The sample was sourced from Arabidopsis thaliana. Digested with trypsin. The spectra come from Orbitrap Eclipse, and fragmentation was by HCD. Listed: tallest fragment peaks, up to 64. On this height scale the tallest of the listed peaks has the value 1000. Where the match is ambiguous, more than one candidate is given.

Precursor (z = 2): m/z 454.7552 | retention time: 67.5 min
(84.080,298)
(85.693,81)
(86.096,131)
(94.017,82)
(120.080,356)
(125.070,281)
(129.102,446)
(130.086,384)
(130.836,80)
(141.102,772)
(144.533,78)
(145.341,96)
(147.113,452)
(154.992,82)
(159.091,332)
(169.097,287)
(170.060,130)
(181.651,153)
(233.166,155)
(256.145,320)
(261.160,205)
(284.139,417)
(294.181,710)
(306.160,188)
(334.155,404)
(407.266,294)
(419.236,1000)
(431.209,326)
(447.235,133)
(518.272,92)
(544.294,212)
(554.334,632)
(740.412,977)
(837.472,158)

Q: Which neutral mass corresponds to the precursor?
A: A neutral mass of 907.496 Da follows from (m/z − 1.00728) × 2.

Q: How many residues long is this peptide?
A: 7 residues in total.

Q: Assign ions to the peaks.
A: y1 at 147.11; y2 at 294.18; y3 at 407.27; y4 at 554.33; y5 at 740.41; y6 at 837.47; y6++ at 419.24; b2 at 169.10; y1-H2O at 129.10; y1-NH3 at 130.09; a2 at 141.10; internal-FL-CO at 233.17; internal-PW-CO at 256.15; internal-FL at 261.16; internal-PW at 284.14; internal-WF-CO at 306.16; internal-WF at 334.16; internal-PWF at 431.21; internal-PWFL at 544.29; immonium K-NH3 at 84.08; immonium L/I at 86.10; immonium F at 120.08; immonium W at 159.09

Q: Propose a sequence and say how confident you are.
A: APWFLFK, secure

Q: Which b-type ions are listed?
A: b2.

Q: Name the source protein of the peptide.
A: Methionine--tRNA ligase, chloroplastic/mitochondrial (OVA1, Q9M2T9), residues 496 to 502 (not unique: other genes encoding it, 3).